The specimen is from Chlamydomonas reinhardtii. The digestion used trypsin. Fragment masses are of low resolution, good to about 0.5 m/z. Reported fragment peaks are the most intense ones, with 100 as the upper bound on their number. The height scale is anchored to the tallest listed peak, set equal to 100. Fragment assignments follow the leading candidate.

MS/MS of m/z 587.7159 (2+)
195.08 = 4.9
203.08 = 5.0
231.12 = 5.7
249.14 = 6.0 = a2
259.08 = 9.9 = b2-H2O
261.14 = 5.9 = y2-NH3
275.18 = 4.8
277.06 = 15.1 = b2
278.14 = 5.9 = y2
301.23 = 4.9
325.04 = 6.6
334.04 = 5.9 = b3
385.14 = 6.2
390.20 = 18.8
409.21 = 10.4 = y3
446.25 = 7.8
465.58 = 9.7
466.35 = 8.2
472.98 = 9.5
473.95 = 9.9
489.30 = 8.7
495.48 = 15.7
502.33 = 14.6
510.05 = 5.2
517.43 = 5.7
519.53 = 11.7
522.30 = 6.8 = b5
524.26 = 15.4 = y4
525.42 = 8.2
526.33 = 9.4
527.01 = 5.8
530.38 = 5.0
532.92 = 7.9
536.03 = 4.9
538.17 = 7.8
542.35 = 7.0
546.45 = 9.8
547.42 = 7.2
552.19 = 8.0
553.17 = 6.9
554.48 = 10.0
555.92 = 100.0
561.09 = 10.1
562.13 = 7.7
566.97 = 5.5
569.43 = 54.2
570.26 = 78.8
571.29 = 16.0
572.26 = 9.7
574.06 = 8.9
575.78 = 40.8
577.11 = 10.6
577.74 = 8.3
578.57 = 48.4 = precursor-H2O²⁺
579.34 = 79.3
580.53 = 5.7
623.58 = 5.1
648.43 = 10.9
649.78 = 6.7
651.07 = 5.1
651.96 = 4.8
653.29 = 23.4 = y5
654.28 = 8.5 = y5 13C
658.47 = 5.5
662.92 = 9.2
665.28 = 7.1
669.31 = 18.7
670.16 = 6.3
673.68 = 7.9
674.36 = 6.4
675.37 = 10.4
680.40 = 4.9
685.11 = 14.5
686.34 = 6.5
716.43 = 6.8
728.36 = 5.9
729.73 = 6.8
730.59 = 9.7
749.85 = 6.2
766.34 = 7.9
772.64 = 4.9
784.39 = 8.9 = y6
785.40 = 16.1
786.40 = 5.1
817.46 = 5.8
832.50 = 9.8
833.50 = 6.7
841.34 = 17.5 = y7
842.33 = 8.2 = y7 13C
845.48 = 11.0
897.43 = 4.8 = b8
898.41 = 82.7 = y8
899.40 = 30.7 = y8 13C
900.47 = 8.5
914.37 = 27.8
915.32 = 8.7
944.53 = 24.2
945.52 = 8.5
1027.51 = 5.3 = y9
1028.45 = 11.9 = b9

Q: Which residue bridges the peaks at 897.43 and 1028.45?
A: With a residue mass of 131.04, methionine (M) matches the gap of 131.02.

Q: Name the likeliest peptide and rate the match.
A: M(ox)EGGMEDMMK
Reliability: 99%
Next best: none

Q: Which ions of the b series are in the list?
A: b2, b3, b5, b8 and b9.

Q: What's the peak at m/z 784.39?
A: The ion y6 gives the peak at m/z 784.39; it corresponds to the last 6 residues (MEDMMK), charge 1+.